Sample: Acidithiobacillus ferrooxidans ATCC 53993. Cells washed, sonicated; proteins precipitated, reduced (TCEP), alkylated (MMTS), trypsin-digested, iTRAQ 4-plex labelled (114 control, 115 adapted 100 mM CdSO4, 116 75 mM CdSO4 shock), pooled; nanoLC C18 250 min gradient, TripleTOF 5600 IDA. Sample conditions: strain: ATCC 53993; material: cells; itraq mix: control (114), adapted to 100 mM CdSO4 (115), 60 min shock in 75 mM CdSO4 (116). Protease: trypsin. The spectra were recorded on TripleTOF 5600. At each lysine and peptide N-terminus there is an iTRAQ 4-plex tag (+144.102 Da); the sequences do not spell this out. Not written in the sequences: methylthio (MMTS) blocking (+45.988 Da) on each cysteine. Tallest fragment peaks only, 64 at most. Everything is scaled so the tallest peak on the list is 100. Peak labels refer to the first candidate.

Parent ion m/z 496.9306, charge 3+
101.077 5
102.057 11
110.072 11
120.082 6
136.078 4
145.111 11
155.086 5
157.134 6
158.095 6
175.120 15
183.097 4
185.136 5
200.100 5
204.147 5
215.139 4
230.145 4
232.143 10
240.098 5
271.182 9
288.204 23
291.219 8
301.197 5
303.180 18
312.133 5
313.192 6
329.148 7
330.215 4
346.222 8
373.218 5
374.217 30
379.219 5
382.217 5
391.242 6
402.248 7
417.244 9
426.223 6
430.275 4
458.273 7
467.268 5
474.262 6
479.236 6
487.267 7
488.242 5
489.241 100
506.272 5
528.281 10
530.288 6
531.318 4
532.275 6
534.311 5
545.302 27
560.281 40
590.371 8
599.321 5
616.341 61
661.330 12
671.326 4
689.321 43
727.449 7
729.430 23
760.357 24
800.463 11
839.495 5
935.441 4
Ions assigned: {"y1": 175.120, "y2": 288.204, "y3": 417.244, "y4": 545.302, "y5": 616.341, "y6": 729.430, "y7": 800.463, "b1": 232.143, "b2": 303.180, "b3": 374.217, "b4": 489.241, "b5": 560.281, "b6": 689.321, "b7": 760.357, "y1-NH3": 158.095, "y2-NH3": 271.182, "y4-NH3": 528.281, "y5-NH3": 599.321, "a1": 204.147, "a3": 346.222, "a6": 661.330, "int AQE": 329.148, "imm. E": 102.057}
Best candidate: SAADAEALAQELR, very strong
Chemical formula: C59[13C]3H105N18[15N]O23
Mass error: -0.1 ppm
Matched intensity: 69%
Cleavages seen: 12 of 12
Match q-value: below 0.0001
From protein: Pteridine reductase (DN052_07540, A0A2W1K7W8)
Residues: 39-51
Protein's organism: Acidithiobacillus ferrooxidans
Observed mass: 1487.770 Da
Stretches of unproven order: none